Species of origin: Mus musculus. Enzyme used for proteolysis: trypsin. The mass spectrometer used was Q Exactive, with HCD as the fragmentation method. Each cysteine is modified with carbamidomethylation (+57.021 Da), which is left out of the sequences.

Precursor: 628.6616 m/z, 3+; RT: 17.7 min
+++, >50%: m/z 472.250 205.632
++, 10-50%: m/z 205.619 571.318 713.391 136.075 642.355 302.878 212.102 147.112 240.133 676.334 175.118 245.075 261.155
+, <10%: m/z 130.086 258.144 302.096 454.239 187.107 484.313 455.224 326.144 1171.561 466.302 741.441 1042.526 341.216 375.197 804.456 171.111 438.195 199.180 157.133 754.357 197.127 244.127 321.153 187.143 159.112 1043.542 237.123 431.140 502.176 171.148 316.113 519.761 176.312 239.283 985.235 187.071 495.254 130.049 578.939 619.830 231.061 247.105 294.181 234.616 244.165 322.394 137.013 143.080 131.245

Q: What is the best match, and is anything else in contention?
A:
1. EKLIASVADDEAAVPNNK (0.99)

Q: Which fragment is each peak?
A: 147.112 is y1; 261.155 is y2; 375.197 is y3; 472.250 is y4; 571.318 is y5; 642.355 is y6; 713.391 is y7; 258.144 is b2; 484.313 is b4; 741.441 is b7; 130.086 is y1-NH3; 244.127 is y2-NH3; 454.239 is y4-H2O; 455.224 is y4-NH3; 240.133 is b2-H2O; 466.302 is b4-H2O; 143.080 is int AA; 159.112 is int SV-CO; 171.111 is int VA; 187.071 is int AD; 187.107 is int SV; 197.127 is int VP; 212.102 is int PN; 231.061 is int DD; 245.075 is int DE; 302.096 is int ADD; 316.113 is int DEA; 326.144 is int PNN; 431.140 is int ADDE

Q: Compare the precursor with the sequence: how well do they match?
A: Taking 628.6618 as the calculated m/z, the error equals -0.3 ppm.

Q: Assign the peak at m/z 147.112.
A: m/z 147.112 is assigned as y1, that is, the last residue (K), charge 1+.